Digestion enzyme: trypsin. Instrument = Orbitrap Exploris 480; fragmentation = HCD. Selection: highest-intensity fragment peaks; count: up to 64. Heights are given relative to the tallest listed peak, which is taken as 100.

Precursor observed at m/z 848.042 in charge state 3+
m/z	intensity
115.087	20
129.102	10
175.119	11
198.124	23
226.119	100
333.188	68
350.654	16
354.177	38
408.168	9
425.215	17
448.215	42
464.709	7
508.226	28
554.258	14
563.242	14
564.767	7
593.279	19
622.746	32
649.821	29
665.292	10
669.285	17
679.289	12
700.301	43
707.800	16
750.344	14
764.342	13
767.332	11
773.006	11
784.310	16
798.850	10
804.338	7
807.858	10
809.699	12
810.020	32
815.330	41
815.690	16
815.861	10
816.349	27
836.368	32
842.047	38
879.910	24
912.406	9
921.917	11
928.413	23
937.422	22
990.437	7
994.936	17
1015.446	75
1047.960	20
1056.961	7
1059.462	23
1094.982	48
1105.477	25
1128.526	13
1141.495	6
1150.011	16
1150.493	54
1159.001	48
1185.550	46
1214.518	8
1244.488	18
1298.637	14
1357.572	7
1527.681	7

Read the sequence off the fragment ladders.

Precursor neutral mass is 2541.104 Da (m/z 848.042, charge state 3+).

From a start of water plus a proton (19.018), the y ions read from the C-terminal end:
y1 175.119: +156.101 = R
y3 333.188: +158.069 = a gap that could be A + S, or G + T
y4 448.215: +115.027 = D
y5 563.242: +115.027 = D
y6 700.301: +137.059 = H
y7 815.330: +115.029 = D
y8 928.413: +113.083 = L/I
y9 1015.446: +87.033 = S
y10 1128.526: +113.080 = L/I
y11 1185.550: +57.024 = G
y12 1298.637: +113.087 = L/I
Subtract the last y ion from the whole peptide (MH+): 1243.47 = a stretch that the mass alone does not identify

b series, read from the N-terminus, starting from a proton (1.007):
b2 226.119: +225.112 = a gap that could be P + Q
b3 354.177: +128.058 = Q
b4 425.215: +71.038 = A
b5 554.258: +129.043 = E
b6 669.285: +115.027 = D
b7 784.310: +115.025 = D
b8 912.406: +128.096 = K
b ion 1244.488: +332.082 = a stretch that the mass alone does not identify
b ion 1357.572: +113.084 = L/I
b ion 1527.681: +170.109 = a gap that could be A + V, or G + L/I

Reading, N- to C-terminus: <225.112>QAEDDK<332.082>LGLSLDHDD<158.069>R (unresolved stretches are given as masses). Any L could be I.

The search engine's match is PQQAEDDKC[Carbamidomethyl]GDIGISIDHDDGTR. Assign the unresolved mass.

- PQ: calculated 225.111, observed 225.112
- C[Carbamidomethyl]GD: calculated 332.079, observed 332.082
- GT: calculated 158.069, observed 158.069
The whole peptide comes to 2541.104 Da, against 2541.104 measured.

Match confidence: 0.99
Fragment annotation:
b2: 226.119
y9: 1015.446
y3: 333.188
y21-NH3 2+: 1150.493
y20 2+: 1094.982
y21 2+: 1159.001
y11: 1185.550
y6: 700.301
y4: 448.215
y7: 815.330
b3: 354.177
precursor-H2O 3+: 842.047
b11 2+: 622.746
y12 2+: 649.821
y9 2+: 508.226
b20 2+: 1105.477
y16 2+: 879.910
y8: 928.413
a2: 198.124
y19 2+: 1059.462
y17 2+: 937.422
b19 2+: 1047.960
y11 2+: 593.279
b11: 1244.488
y18 2+: 994.936
b4: 425.215
b6: 669.285
y22 3+: 815.690
b7: 784.310
b13 2+: 707.800
y6 2+: 350.654
y12: 1298.637
y5: 563.242
b5: 554.258
b14 2+: 764.342
y10: 1128.526
b12 2+: 679.289
y21 3+: 773.006
b17 2+: 921.917
y1: 175.119
b15-H2O 2+: 798.850
b15 2+: 807.858
y15 2+: 815.861
y7 2+: 408.168
b8: 912.406
y22-NH3 2+: 1214.518
b14: 1527.681
y10 2+: 564.767
b12: 1357.572
y8 2+: 464.709
b18 2+: 990.437